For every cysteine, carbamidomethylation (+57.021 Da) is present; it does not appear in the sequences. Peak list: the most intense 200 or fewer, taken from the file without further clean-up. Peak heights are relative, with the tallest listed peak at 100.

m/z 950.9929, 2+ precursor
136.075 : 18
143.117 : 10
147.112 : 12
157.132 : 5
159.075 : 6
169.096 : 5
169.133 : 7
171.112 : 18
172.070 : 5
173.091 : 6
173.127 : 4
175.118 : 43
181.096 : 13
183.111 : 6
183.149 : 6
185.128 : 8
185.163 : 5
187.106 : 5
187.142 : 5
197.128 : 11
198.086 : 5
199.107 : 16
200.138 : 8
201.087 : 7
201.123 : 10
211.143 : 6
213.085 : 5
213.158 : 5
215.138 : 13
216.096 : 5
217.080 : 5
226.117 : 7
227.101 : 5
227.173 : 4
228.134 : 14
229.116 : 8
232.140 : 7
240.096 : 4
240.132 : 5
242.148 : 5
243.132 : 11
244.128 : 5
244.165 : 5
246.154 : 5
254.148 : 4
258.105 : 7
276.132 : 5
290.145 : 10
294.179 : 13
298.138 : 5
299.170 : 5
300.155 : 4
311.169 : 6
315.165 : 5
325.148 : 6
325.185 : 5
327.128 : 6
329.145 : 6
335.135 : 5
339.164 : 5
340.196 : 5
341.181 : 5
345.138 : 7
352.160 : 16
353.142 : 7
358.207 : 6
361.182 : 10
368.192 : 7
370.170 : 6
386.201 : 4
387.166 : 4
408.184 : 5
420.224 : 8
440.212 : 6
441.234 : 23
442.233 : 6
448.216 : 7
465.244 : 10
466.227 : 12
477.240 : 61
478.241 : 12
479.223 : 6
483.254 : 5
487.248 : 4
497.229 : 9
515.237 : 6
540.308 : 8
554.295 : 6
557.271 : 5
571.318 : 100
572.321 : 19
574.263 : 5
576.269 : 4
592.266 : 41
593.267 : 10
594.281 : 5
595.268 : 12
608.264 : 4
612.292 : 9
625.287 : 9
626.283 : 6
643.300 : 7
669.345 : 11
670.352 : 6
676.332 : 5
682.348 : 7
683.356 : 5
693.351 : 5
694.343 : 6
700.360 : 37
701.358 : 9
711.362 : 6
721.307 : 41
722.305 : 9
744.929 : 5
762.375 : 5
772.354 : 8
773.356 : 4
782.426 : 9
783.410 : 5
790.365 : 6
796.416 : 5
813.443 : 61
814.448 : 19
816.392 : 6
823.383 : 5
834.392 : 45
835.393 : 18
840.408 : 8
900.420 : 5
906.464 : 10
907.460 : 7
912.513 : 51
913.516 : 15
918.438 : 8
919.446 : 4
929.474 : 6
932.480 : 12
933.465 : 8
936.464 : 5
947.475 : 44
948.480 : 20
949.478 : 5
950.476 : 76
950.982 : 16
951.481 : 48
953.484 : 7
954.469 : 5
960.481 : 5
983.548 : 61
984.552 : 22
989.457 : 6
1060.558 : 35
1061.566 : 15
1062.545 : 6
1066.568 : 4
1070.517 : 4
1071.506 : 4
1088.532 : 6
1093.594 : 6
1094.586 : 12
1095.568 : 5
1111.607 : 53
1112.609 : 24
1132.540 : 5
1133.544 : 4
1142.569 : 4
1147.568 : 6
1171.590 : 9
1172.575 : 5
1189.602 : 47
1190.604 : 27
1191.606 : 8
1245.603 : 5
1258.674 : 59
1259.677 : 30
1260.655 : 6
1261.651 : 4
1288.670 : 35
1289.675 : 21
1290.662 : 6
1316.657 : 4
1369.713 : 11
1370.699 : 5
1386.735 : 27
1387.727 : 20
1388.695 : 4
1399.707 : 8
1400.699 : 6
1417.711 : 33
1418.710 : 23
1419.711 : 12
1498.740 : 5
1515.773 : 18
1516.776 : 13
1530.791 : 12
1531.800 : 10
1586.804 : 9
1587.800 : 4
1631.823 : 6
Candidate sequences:
1. GLGSAEQFQAVLEPLADR 99%
Calculated mass: 1899.9690 Da
Intensity explained: 44%
Cleavages seen: 15 of 17
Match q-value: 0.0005
Neutral mass: 1899.971 Da
Peak identities:
m/z 175.118: y1
m/z 290.145: y2
m/z 361.182: y3
m/z 571.318: y5
m/z 700.360: y6
m/z 813.443: y7
m/z 912.513: y8
m/z 983.548: y9
m/z 1111.607: y10
m/z 1258.674: y11
m/z 1386.735: y12
m/z 1515.773: y13
m/z 1586.804: y14
m/z 171.112: b2
m/z 228.134: b3
m/z 315.165: b4
m/z 386.201: b5
m/z 643.300: b7
m/z 790.365: b8
m/z 989.457: b10
m/z 1088.532: b11
m/z 554.295: y5-NH3
m/z 682.348: y6-H2O
m/z 796.416: y7-NH3
m/z 1093.594: y10-H2O
m/z 1094.586: y10-NH3
m/z 1369.713: y12-NH3
m/z 1498.740: y13-NH3
m/z 368.192: b5-H2O
m/z 497.229: b6-H2O
m/z 625.287: b7-H2O
m/z 772.354: b8-H2O
m/z 900.420: b9-H2O
m/z 1070.517: b11-H2O
m/z 1071.506: b11-NH3
m/z 143.117: a2
m/z 200.138: a3
m/z 358.207: a5
m/z 762.375: a8
m/z 950.982: precursor++
m/z 157.132: internal-LA-CO
m/z 159.075: internal-SA
m/z 173.091: internal-AE-CO
m/z 183.149: internal-PL-CO
m/z 185.128: internal-LA
m/z 185.163: internal-VL-CO
m/z 198.086: internal-GSA-H2O
m/z 199.107: internal-EP-CO
m/z 201.087: internal-AE
m/z 211.143: internal-PL
m/z 213.158: internal-VL
m/z 215.138: internal-LE-CO
m/z 216.096: internal-GSA
m/z 227.101: internal-EP
m/z 240.096: internal-EQ-H2O
m/z 243.132: internal-LE
m/z 258.105: internal-EQ
m/z 276.132: internal-QF
m/z 299.170: internal-QAV
m/z 300.155: internal-LAD
m/z 329.145: internal-AEQ
m/z 345.138: internal-GSAE
m/z 572.321: y5 13C
m/z 683.356: y6-H2O 13C
m/z 701.358: y6 13C
m/z 773.356: b8-H2O 13C
m/z 814.448: y7 13C
m/z 913.516: y8 13C
m/z 984.552: y9 13C
m/z 1112.609: y10 13C
m/z 1259.677: y11 13C
m/z 1387.727: y12 13C
m/z 1516.776: y13 13C
m/z 1587.800: y14 13C

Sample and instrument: Proteins were subjected to digestion with trypsin. Tandem mass spectra were obtained on Q Exactive Plus by means of HCD fragmentation.